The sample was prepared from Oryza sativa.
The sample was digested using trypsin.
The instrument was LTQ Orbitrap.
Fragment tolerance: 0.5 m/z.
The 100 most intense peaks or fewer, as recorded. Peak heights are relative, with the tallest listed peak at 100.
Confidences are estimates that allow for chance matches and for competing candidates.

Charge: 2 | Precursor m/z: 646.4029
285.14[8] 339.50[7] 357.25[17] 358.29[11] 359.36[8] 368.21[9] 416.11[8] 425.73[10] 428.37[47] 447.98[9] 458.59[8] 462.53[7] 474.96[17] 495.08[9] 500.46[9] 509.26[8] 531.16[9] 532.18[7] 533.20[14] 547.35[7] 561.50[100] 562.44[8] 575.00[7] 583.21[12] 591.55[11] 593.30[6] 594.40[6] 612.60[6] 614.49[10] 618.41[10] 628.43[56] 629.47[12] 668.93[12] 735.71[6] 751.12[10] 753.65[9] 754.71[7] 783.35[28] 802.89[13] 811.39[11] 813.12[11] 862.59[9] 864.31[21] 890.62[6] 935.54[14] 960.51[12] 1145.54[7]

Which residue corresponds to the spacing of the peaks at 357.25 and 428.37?
The gap amounts to 71.12; the matching residue is alanine (A) at residue mass 71.04.

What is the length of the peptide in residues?
Residues: 12.

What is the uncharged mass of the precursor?
A neutral mass of 1290.791 Da follows from (m/z − 1.00728) × 2.

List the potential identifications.
LGPQLEILAPIK
Estimated probability: 99%
Next best: none in contention

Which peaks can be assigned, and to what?
mz,ion
357.25,y3
368.21,a4
428.37,y4
509.26,b5
561.50,y10 2+
751.12,b7
783.35,y7
864.31,b8
935.54,b9
1145.54,b11

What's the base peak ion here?
m/z 561.50 is labelled y10 2+, which refers to the last 10 residues (PQLEILAPIK), charge 2+.